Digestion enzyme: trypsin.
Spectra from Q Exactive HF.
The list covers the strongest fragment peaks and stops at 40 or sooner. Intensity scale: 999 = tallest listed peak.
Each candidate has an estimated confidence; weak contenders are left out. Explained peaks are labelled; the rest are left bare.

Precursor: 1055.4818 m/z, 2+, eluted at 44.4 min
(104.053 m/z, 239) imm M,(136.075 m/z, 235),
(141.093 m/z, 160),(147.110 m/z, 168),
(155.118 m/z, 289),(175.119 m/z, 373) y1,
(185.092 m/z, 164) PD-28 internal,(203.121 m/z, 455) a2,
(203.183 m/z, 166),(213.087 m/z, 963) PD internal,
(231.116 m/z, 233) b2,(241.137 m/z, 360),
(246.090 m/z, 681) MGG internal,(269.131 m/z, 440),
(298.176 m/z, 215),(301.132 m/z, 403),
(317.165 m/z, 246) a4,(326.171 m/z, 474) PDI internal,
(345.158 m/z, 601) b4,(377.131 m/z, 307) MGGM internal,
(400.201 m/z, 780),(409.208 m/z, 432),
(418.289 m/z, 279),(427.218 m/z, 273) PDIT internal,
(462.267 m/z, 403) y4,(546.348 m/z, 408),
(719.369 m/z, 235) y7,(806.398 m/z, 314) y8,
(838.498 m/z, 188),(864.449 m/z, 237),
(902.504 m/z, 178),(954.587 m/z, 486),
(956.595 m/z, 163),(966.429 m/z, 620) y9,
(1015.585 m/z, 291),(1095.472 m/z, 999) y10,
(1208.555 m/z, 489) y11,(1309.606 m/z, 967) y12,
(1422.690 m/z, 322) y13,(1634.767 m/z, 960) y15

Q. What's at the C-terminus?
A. Arginine, R.

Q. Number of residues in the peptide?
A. Residue count: 20.

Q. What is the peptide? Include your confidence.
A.
1) VMGGMPDITIEC(+57.02)SGAESSIR | 99%

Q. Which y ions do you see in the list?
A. y1, y4, y7, y8, y9, y10, y11, y12, y13 and y15.

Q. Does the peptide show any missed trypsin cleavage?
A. No missed cleavages.

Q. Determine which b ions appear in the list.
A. b2 and b4.

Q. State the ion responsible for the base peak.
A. It is y10 at m/z 1095.472: the last 10 residues (ECSGAESSIR), charge 1+.